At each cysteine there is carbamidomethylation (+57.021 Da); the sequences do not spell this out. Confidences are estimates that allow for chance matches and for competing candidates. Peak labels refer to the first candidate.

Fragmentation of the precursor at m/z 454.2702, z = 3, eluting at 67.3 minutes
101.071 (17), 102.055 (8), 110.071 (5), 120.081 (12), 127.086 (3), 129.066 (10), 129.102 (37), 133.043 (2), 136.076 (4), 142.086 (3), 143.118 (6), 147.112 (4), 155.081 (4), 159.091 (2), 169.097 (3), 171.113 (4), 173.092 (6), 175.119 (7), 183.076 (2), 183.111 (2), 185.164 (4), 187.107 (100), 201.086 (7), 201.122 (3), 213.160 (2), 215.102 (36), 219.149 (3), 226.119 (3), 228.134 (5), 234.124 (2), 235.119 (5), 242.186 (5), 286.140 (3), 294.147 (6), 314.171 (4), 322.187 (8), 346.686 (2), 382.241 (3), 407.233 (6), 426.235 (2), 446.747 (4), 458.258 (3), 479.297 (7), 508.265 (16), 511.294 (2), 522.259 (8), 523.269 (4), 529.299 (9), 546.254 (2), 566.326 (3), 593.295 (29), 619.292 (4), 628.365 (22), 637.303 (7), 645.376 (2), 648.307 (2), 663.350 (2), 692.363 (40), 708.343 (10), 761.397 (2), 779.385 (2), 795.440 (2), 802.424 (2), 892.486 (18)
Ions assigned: y3+ +HLL (382.24); y4+ +P (479.30); y5+ +S (566.33); y8+ +SAA (795.44); y9+ +P (892.49); y9++ (446.75); b2+ +GA (129.07); b3+ +V (228.13); a2+ (101.07); Imm-H (110.07)
Rank 1: GAVLKPSAASPHLL
Est. probability: 85%
Alternatives: anything else 15%
Mods: none | Chemical formula: C62H105N17O17 | Calculated monoisotopic mass: 1359.7874 Da | Precursor error: +1.0 ppm | Explained intensity: 13% | Cleavages seen: 7 of 13 | Order not fixed by the main ion series: G1-A2, L4-K5, S7-A9, H12-L14

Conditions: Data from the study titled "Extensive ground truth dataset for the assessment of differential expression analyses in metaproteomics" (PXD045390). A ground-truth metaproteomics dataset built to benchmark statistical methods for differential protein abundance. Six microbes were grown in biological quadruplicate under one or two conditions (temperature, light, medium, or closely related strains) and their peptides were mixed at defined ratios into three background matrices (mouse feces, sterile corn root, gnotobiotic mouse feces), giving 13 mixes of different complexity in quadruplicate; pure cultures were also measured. Proteins were proteolysed with trypsin. Acquisition details: instrument Orbitrap Exploris 480, fragmentation HCD.